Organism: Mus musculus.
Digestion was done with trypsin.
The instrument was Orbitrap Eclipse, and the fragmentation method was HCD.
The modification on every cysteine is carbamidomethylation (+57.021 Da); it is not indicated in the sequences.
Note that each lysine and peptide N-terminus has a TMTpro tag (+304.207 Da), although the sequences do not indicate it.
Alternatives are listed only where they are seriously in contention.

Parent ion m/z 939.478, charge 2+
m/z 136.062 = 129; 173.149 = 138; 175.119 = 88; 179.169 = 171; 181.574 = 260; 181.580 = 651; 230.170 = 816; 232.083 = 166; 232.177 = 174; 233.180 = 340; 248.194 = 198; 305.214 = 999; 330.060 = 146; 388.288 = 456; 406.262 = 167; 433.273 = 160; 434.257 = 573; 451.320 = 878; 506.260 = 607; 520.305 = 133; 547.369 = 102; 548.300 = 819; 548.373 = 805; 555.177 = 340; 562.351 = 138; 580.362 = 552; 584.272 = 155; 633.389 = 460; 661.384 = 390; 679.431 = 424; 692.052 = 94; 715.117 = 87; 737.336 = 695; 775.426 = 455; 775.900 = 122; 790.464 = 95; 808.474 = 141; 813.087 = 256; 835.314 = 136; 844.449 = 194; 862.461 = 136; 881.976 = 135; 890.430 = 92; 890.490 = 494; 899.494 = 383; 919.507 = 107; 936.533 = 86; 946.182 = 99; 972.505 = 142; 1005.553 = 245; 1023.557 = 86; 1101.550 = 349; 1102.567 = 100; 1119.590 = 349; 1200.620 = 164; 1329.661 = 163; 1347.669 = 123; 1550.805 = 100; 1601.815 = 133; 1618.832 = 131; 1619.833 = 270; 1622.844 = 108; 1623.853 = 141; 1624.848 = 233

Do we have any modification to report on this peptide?
Yes. On the peptide: phosphorylation on S5.

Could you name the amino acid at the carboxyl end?
It is lysine (K).

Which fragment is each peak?
| m/z | ion |
|---|---|
| 451.32 | y1 |
| 580.36 | y2 |
| 679.43 | y3 |
| 808.47 | y4 |
| 936.53 | y5 |
| 434.26 | b1 |
| 548.30 | b2 |
| 661.38 | b3 |
| 775.43 | b4 |
| 562.35 | y2-H2O |
| 790.46 | y4-H2O |
| 919.51 | y5-NH3 |
| 1005.55 | y6-H3PO4 |
| 1119.59 | y7-H3PO4 |
| 844.45 | b5-H3PO4 |
| 972.51 | b6-H3PO4 |
| 1101.55 | b7-H3PO4 |
| 1200.62 | b8-H3PO4 |
| 1329.66 | b9-H3PO4 |
| 406.26 | a1 |
| 520.31 | a2 |
| 633.39 | a3 |
| 890.49 | prec-H3PO4++ |
| 305.21 | intact tag |

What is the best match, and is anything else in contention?
ENINS(ph)QEVEK
P(correct): 0.99
Could also be: none in contention

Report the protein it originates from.
Pinin (Pnn, O35691), residues 446 to 455.

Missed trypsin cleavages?
Zero.

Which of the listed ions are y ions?
y1, y2, y3, y4 and y5.